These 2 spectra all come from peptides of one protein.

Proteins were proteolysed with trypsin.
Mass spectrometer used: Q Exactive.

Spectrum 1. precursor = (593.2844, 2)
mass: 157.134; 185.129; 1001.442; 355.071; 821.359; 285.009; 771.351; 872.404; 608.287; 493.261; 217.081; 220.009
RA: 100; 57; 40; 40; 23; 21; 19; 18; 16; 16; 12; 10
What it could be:
1. ALETYDSTASK: secure
Interpreted peaks: 493.261 -> y5 | 608.287 -> y6 | 771.351 -> y7 | 872.404 -> y8 | 1001.442 -> y9 | 185.129 -> b2 | 157.134 -> a2

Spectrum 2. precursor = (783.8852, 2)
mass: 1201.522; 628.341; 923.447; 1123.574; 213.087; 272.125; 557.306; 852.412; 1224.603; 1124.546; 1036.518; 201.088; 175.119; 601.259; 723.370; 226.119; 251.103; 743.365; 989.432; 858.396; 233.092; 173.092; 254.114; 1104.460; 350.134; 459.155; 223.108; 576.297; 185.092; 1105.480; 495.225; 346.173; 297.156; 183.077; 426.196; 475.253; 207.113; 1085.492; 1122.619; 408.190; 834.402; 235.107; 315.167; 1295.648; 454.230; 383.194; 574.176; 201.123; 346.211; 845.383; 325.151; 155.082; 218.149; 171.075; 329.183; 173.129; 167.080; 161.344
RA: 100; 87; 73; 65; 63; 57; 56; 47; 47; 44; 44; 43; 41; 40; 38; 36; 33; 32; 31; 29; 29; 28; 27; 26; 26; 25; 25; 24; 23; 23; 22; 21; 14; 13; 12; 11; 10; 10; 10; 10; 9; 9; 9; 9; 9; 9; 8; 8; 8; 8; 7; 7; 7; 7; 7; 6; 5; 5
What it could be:
1. EAAATSLAEFTEQAK: secure
Interpreted peaks: 218.149 -> y2 | 346.211 -> y3 | 475.253 -> y4 | 576.297 -> y5 | 723.370 -> y6 | 852.412 -> y7 | 923.447 -> y8 | 1036.518 -> y9 | 1123.574 -> y10 | 1224.603 -> y11 | 1295.648 -> y12 | 201.088 -> b2 | 272.125 -> b3 | 201.123 -> y2-NH3 | 329.183 -> y3-NH3 | 834.402 -> y7-H2O | 183.077 -> b2-H2O | 254.114 -> b3-H2O | 325.151 -> b4-H2O | 426.196 -> b5-H2O | 173.092 -> a2 | 315.167 -> int(AAAT)
Probable co-eluting peptide: YSLPDMDDAPAVDR (2+, m/z 782.85): 175.119 -> y1 | 251.103 -> b2 | 557.306 -> y5 | 628.341 -> y6 | 743.365 -> y7 | 858.396 -> y8 | 989.432 -> y9 | 1104.460 -> y10 | 1201.522 -> y11

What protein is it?
Uncharacterized protein (THAPSDRAFT_24247, B8C8T4, Thalassiosira pseudonana).

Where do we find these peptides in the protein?
ALETYDSTASK (366-376), EAAATSLAEFTEQAK (439-453).

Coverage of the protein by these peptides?
They cover 26 of 573 residues (5%).